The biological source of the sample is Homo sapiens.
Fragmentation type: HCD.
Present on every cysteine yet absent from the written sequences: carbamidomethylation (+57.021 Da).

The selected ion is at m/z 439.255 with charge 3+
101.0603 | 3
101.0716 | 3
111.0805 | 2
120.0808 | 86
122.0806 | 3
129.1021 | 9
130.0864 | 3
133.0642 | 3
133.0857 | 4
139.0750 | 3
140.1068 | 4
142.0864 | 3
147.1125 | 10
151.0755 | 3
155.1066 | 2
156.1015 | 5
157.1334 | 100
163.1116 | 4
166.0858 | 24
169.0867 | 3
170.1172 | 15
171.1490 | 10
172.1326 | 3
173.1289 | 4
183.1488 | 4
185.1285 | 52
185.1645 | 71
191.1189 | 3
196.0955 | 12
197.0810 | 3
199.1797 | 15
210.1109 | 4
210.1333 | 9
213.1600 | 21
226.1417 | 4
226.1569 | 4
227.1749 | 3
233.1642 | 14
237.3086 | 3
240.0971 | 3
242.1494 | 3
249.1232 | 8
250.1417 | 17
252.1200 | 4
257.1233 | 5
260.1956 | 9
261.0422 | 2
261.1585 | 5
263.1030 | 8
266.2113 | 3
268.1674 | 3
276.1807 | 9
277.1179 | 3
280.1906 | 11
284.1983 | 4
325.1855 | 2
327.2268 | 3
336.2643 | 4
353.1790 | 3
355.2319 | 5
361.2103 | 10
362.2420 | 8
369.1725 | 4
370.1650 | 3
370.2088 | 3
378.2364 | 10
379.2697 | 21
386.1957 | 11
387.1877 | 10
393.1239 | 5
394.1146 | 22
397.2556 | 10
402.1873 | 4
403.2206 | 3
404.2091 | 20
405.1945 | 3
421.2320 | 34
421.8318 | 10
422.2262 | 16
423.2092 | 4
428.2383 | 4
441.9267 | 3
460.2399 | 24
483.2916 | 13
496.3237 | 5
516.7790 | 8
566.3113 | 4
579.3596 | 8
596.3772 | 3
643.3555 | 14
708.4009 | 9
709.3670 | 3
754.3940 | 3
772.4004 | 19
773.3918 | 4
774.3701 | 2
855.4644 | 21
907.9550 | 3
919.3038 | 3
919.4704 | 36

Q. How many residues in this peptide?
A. A total of 11 residues.

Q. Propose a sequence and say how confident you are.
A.
  ALVIFEM(+15.99)VHLK - confident

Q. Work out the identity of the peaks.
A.
ion	m/z
y1 +K	147.1125
y2 +L	260.1956
y3 +H	397.2556
y4 +V	496.3237
y5 +M(+15.99)	643.3555
y6 +E	772.4004
y7 +F	919.4704
y7^2+	460.2399
y8^2+ +I	516.7790
y9^2+ +V	566.3113
b2 +AL	185.1285
b3 +V	284.1983
y1-H2O	129.1021
y1-NH3	130.0864
y5-CH4SO	579.3596
y6-CH4SO	708.4009
y6-H2O	754.3940
y7-CH4SO^2+	428.2383
b4-H2O	379.2697
a2	157.1334
immonium F	120.0808

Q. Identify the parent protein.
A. Insulin receptor (INSR, P06213), residues 119 to 129.

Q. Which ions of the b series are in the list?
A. b2 and b3.